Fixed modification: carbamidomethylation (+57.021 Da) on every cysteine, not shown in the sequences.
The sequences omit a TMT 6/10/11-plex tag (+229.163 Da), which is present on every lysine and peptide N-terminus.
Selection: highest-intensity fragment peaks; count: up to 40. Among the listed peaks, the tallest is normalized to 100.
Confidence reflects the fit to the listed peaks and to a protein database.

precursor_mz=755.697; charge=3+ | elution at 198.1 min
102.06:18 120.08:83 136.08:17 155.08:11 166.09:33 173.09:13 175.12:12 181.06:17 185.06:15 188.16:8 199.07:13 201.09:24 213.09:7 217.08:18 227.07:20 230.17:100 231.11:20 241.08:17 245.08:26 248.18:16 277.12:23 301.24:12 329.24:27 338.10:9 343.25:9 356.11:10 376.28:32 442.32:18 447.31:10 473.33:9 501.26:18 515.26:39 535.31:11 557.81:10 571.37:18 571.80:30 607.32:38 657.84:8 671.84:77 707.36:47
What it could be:
1) QREEQELAEALAEEDEF: 90%
Mods: only the fixed ones
Elemental formula: C93[13C]4H150N23[15N]O38
Intensity explained: 51%
Species: Emiliania huxleyi
Stretches of unproven order: Q1-E6, L11-E16
Peak labels: 102.06: Imm-E; 120.08: Imm-F; 166.09: y1+; 230.17: whole tag; 277.12: y2-H2O+; 515.26: b6++; 571.80: b7++; 607.32: b8++; 671.84: b9++; 707.36: b10++

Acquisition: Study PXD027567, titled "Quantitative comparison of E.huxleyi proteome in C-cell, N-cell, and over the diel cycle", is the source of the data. The sample originates from Emiliania huxleyi. The digesting enzyme was trypsin. MS2 spectra: HCD, acquired on Q Exactive HF.